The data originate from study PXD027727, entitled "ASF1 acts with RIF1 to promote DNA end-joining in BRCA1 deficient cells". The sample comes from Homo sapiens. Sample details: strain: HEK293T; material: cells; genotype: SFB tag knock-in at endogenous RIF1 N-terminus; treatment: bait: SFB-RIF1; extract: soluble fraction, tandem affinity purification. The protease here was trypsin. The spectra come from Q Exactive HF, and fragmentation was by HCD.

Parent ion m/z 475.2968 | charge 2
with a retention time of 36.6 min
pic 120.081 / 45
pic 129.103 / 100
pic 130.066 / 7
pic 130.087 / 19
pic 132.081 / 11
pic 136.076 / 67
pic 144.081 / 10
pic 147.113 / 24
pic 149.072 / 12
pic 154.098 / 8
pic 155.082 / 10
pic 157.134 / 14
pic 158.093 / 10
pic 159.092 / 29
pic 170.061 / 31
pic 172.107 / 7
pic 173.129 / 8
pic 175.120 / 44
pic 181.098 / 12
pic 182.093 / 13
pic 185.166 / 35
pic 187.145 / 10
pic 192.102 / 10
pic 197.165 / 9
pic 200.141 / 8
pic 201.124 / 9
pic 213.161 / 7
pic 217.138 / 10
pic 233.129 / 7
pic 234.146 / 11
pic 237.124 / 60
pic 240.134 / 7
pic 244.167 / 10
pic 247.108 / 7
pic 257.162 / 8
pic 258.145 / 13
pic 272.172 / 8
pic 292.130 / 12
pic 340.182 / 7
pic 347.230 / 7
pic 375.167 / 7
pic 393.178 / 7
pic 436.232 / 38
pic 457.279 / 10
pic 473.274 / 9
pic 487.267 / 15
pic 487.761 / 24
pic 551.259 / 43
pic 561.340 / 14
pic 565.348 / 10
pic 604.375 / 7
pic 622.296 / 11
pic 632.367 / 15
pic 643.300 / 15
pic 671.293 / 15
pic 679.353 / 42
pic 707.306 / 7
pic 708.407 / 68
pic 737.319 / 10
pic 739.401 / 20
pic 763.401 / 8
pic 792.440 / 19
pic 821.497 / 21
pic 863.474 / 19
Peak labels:
175.120: y1 +R
708.407: y6
821.497: y7 +I
561.340: b5
158.093: y1-NH3
473.274: y4-NH3
272.172: b5-H2O(2+)
120.081: immonium F
Peptide call: KIFATLTR
Confidence: 98%
Molecular formula: C44H76N12O11; Calculated monoisotopic mass: 948.5757 Da; Error: +3.6 ppm; Backbone bonds with an ion: 4 of 7; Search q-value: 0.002; Protein match: Telomere-associated protein RIF1 (RIF1, Q5UIP0); Taxon: Homo sapiens; Neutral mass: 948.579 Da; Order not fixed by the main ion series: F3-T5, L6-T7